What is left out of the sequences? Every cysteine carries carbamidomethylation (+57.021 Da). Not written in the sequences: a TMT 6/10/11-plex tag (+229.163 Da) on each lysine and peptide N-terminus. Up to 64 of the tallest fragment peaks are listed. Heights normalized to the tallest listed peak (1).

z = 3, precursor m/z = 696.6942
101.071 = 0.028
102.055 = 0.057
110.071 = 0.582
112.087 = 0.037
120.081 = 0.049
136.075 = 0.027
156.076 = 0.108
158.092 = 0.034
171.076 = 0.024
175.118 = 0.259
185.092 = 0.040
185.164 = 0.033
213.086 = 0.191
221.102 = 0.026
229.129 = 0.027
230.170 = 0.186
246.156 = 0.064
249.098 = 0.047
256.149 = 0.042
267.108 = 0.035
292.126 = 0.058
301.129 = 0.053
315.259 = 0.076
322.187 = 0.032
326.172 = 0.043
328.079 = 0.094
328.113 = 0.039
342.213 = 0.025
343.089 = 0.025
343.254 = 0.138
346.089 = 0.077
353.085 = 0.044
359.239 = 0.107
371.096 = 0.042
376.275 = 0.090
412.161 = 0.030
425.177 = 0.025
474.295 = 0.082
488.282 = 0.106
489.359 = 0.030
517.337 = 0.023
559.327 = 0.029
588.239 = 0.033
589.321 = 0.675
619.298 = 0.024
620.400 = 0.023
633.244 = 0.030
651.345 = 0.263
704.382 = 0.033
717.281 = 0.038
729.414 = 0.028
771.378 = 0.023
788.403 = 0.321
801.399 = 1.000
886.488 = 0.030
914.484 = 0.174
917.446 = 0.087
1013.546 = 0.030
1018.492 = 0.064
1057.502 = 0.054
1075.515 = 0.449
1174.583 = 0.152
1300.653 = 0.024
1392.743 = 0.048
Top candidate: IMDPN(+0.98)IVGTEHYEIAR
Confidence in the match: 98%
Molecular formula: C89[13C]4H147N22[15N]O29S
Calculated mass: 2087.0560 Da
Mass error: +2.3 ppm
Explained intensity: 83%
Backbone bonds with an ion: 14 of 15
Protein match: ATP synthase subunit beta (NEMVEDRAFT_v1g230667, A7SPP0)
Protein positions: 295-310
Species: Nematostella vectensis
Observed mass: 2087.061 Da
Residues the ladder does not order: P4-N5
What each peak is: [(102.055, "E immonium"), (110.071, "H immonium"), (112.087, "R-NH3 immonium"), (136.075, "Y immonium"), (158.092, "y1-NH3+"), (175.118, "y1+"), (185.092, "DP-CO internal"), (213.086, "DP internal"), (229.129, "y2-NH3+"), (230.170, "tag ion"), (246.156, "y2+"), (249.098, "EH-H2O internal"), (267.108, "EH internal"), (301.129, "HY internal"), (315.259, "a1+"), (326.172, "PN(+0.98)I internal"), (328.113, "DPN(+0.98) internal"), (342.213, "y3-NH3+"), (343.254, "b1+"), (359.239, "y3+"), (425.177, "GTEH internal"), (474.295, "b2+"), (488.282, "y4+"), (589.321, "b3+"), (651.345, "y5+"), (771.378, "y6-NH3+"), (788.403, "y6+"), (801.399, "b5+"), (886.488, "a6+"), (914.484, "b6+"), (917.446, "y7+"), (1013.546, "b7+"), (1018.492, "y8+"), (1057.502, "y9-H2O+"), (1075.515, "y9+"), (1174.583, "y10+"), (1300.653, "b10+")]

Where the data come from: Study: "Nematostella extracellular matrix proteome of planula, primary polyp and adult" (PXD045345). Sample organism: Nematostella vectensis. Experimental condition: material: decellularized mesoglea (extracellular matrix). Protein digestion was performed with trypsin. Instrument of acquisition: Q Exactive.